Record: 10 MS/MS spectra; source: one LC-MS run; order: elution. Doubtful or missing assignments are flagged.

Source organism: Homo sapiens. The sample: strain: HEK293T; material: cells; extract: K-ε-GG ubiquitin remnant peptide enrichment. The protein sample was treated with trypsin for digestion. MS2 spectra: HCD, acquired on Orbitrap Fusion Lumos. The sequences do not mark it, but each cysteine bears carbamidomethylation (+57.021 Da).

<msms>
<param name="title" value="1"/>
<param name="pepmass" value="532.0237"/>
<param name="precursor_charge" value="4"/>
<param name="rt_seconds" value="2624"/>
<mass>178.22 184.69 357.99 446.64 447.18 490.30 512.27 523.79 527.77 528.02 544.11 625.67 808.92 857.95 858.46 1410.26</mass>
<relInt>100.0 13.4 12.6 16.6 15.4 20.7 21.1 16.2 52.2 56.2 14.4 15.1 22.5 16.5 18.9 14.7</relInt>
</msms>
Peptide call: HCLVTYRPDK(gg)NHTTIR
Est. probability: 0.60
Peak assignments:
490.30,y4
527.77,p-NH3++++
528.02,p-NH3++++ isotope
857.95,y13++
858.46,y13++ isotope

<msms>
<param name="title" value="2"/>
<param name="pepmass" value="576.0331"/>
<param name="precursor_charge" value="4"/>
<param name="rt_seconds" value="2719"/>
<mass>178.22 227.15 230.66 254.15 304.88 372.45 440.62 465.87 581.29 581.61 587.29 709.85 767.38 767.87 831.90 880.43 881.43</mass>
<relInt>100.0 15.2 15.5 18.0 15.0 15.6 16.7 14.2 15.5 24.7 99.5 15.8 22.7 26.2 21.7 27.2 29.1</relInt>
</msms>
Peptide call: EGLELPEDEEEKKK(gg)QEEK
Est. probability: 0.20
Other contenders: EGLELPEDEEEKK(gg)KQEEK 0.20; EGLELPEDEEEK(gg)KKQEEK 0.15
Same sequence; the site is what is uncertain.
Peak assignments for the first candidate:
587.29,y13+++
767.38,y11++
831.90,y12++
880.43,y13++

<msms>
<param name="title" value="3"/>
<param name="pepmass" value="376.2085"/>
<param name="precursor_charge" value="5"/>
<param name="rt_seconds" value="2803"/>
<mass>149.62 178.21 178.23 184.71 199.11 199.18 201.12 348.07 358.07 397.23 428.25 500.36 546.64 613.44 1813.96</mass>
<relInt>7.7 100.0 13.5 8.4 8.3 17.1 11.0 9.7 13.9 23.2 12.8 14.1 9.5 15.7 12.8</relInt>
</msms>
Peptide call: KAEVEGK(gg)DLPEHAVLK
Est. probability: 0.45
Other contenders: K(gg)AEVEGKDLPEHAVLK 0.10
Same sequence; the site is what is uncertain.
Peak assignments for the first candidate:
397.23,y7++
428.25,b4

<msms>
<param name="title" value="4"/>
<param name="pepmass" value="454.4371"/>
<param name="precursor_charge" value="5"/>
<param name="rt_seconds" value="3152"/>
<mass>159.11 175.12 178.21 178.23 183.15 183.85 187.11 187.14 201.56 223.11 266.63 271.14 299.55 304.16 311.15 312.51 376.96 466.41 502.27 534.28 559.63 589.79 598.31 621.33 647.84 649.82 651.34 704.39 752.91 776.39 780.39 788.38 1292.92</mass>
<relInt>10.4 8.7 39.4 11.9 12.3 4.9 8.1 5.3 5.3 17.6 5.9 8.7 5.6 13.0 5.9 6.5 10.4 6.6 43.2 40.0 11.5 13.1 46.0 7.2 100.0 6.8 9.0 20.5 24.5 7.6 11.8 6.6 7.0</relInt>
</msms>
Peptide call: VSYK(gg)GDPIVQHRPMLEER
Est. probability: 0.99
Modifications: a diglycine remnant of ubiquitin on K4; Monoisotopic mass: 2267.1481 Da; Error: +0.5 ppm; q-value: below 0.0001
Peak assignments:
159.11,a2
175.12,y1
187.11,b2
304.16,y2
502.27,y12+++
534.28,y8++
559.63,y14+++
589.79,y9-NH3++
598.31,y9++
647.84,y10++
704.39,y11++
752.91,y12++

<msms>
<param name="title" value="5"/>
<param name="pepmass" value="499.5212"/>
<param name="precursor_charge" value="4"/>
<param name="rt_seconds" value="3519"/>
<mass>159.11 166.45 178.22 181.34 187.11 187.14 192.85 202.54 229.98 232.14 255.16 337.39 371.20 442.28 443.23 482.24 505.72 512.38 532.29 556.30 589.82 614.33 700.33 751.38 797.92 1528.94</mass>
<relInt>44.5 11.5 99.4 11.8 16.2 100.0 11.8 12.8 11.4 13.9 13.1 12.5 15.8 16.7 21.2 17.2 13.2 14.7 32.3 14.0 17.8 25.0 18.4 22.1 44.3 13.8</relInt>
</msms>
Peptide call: TLSVSSK(gg)NISLHGDGPLR
Est. probability: 0.90
Modifications: a diglycine remnant of ubiquitin on K7; Monoisotopic mass: 1994.0545 Da; Error: +0.6 ppm; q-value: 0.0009
Peak assignments:
187.14,a2
442.28,y4
532.29,y14+++
589.82,y11++
614.33,y6
751.38,y7
797.92,y14++

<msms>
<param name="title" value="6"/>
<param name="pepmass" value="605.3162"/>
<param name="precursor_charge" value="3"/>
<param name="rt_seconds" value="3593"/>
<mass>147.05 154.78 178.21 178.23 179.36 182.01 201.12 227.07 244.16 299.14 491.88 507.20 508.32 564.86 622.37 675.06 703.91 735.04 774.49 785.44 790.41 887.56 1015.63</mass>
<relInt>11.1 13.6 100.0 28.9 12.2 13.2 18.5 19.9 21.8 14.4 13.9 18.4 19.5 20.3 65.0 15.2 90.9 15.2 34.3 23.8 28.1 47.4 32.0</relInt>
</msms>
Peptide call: EDYYDIQLSIKGKK(gg)
Est. probability: 0.55
Other contenders: EDYYDIQLSIKGK(gg)K 0.25; EDYYDIQLSIK(gg)GKK 0.15
Same sequence; the site is what is uncertain.
Peak assignments for the first candidate:
201.12,int. LS
227.07,b2-H2O
508.32,y8++
564.86,y9++
622.37,y10++
703.91,y11++
774.49,y6
785.44,y12++
887.56,y7
1015.63,y8

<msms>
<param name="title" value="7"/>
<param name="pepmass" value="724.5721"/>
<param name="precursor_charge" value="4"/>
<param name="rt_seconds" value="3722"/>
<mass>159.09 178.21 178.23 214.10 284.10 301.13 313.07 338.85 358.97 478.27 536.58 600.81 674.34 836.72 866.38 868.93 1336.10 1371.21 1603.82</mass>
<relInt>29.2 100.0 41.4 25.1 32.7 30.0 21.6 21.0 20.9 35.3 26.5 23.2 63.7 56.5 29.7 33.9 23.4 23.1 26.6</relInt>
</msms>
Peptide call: WNSPAEEGSSDCEVFSK(gg)NHAAPFSK
Est. probability: 0.60
Peak assignments:
159.09,Imm-W
284.10,b2-NH3
301.13,b2
478.27,y4
600.81,y10++
674.34,y11++
836.72,y22+++

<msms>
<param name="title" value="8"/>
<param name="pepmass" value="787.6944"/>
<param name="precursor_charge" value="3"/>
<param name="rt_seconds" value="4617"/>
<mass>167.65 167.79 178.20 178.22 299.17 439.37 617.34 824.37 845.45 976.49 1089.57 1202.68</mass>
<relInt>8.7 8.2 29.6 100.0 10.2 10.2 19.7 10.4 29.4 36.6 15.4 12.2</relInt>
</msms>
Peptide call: YTSEDNASFQEIMEVAK(gg)ER
Est. probability: 0.60
Peak assignments:
617.34,y4
845.45,y6
976.49,y7
1089.57,y8

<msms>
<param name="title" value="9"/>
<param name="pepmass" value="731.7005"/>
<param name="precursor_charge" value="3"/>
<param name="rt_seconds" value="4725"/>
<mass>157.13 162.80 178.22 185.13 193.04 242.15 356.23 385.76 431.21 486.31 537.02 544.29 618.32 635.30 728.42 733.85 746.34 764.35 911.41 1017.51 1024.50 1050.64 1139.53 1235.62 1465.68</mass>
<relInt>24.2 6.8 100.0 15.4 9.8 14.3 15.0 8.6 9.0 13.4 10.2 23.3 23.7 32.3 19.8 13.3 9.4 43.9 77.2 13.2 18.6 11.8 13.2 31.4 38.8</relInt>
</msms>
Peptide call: ALGMK(gg)LPETNLFETEETR
Est. probability: 0.90
Modifications: a diglycine remnant of ubiquitin on K5; Monoisotopic mass: 2192.0783 Da; Error: +0.6 ppm; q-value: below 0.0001
Peak assignments:
157.13,a2
185.13,b2
242.15,b3
356.23,int. K(gg)L
431.21,int. GMK(gg)
544.29,int. LGMK(gg)
635.30,y5
728.42,b6
746.34,y6-H2O
764.35,y6
911.41,y7
1024.50,y8
1465.68,y12

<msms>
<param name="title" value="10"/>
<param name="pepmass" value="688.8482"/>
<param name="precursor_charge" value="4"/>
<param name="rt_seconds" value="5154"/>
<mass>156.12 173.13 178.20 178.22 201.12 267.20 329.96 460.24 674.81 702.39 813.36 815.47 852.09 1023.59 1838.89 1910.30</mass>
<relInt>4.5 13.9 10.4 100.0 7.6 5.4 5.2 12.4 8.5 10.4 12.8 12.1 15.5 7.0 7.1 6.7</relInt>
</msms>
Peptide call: SLPEEDVAEIQHAEEFLIK(gg)PESK
Est. probability: 0.60
Peak assignments:
173.13,a2
201.12,b2
460.24,y4
674.81,b12++
702.39,y5
815.47,y6